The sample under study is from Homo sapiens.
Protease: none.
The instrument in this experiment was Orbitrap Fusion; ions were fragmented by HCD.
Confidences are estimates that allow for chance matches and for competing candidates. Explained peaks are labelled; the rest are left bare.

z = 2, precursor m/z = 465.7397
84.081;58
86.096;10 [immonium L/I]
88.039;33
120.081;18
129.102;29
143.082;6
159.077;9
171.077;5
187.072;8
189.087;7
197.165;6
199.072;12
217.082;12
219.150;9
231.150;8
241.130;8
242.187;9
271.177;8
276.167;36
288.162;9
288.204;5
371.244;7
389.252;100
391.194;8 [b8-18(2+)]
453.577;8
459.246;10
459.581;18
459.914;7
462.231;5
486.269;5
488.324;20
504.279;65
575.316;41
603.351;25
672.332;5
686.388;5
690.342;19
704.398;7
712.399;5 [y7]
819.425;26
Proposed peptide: SMAALTSHL
Match probability: 60%
Likely interfering peptide: KLFVDTDADTRL (3+, m/z 465.25): b2 242.187 | y2 288.204 | b3 389.252 | b4 488.324 | y4 504.279 | y5 575.316 | b5 603.351 | y6 690.342 | b6 704.398 | b7 819.425